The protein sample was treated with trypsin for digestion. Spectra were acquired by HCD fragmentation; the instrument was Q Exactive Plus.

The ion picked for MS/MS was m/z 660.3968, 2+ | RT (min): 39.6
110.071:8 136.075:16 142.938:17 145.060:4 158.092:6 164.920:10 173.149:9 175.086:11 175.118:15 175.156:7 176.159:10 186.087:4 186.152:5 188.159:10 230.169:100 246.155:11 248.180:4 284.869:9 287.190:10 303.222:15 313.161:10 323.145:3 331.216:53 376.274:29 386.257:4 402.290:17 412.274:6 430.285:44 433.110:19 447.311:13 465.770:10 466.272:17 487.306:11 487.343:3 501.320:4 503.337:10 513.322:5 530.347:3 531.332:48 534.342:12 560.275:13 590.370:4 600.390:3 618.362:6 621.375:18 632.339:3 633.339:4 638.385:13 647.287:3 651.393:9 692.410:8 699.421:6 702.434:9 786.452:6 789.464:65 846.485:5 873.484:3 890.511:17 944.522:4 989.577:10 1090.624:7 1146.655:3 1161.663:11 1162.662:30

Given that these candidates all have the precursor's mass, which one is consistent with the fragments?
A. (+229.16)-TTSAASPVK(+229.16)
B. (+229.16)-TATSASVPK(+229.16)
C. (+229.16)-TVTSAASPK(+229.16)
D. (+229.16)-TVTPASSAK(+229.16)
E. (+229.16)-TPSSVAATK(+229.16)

Which one? D, (+229.16)-TVTPASSAK(+229.16).

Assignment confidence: secure
Annotation:
230.17 intact tag
789.46 y6
331.22 b1
531.33 b3
430.29 b2
376.27 y1
621.38 y4
890.51 y7
402.29 a2
303.22 a1
447.31 y2
534.34 y3
989.58 y8
503.34 a3
651.39 p-H2O++
692.41 y5
699.42 b5
412.27 b2-H2O
786.45 b6
513.32 b3-H2O
944.52 b8
873.48 b7